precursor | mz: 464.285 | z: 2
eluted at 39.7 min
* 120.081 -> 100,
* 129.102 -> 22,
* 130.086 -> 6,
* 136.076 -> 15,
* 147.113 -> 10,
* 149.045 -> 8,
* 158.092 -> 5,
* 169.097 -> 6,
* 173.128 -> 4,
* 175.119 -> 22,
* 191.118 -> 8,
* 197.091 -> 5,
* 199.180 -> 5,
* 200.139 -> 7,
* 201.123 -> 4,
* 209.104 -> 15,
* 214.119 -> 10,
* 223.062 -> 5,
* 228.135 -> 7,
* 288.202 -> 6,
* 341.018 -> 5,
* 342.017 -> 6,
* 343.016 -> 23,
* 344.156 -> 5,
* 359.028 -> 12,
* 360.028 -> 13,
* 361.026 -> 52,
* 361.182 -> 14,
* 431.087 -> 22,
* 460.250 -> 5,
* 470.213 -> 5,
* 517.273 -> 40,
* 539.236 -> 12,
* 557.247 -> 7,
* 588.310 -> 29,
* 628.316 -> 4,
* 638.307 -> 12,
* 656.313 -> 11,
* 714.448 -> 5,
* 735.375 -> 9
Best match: unassigned
Neutral mass: 926.555 Da

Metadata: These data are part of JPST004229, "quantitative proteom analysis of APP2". The sample material stems from Arabidopsis thaliana. enzyme=trypsin. Mass spectrometer: Orbitrap Exploris 480. Fragmentation method: HCD.